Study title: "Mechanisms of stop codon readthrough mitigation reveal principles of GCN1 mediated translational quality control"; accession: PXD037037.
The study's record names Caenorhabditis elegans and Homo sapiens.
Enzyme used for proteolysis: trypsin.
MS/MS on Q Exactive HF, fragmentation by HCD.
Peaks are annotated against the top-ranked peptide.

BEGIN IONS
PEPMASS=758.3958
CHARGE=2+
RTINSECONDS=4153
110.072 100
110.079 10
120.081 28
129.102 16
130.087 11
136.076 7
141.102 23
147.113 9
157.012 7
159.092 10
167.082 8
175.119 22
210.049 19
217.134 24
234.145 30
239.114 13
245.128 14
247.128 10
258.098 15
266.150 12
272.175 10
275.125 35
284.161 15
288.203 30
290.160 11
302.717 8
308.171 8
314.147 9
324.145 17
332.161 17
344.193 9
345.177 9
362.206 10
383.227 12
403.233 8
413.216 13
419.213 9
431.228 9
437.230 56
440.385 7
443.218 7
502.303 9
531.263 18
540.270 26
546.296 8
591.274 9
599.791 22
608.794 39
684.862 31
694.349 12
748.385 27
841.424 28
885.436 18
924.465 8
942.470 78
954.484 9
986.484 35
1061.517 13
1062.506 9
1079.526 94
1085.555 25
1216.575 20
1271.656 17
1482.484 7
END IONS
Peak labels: y1+ 147.113, y2+ 234.145, y3+ 362.206, y7+ 748.385, y8+ 885.436, y8++ 443.218, y9+ 986.484, y10+ 1085.555, y12+ 1271.656, y13++ 684.862, b2+ 245.128, b3+ 332.161, b4+ 431.228, b8++ 413.216, y1-H2O+ 129.102, y1-NH3+ 130.087, y3-H2O+ 344.193, y3-NH3+ 345.177, b3-H2O+ 314.147, a2+ 217.134, a4+ 403.233, PSV-H2O internal 266.150, PSV internal 284.161, PSVV internal 383.227, immonium H 110.072, immonium F 120.081
Peptide: FPSVVTHGESLQSK - very high, 99%
Modified residues: none; Mass error: +2.7 ppm; Explained intensity: 41%; Backbone bonds with an ion: 11 of 13; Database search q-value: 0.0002; Neutral mass: 1514.777 Da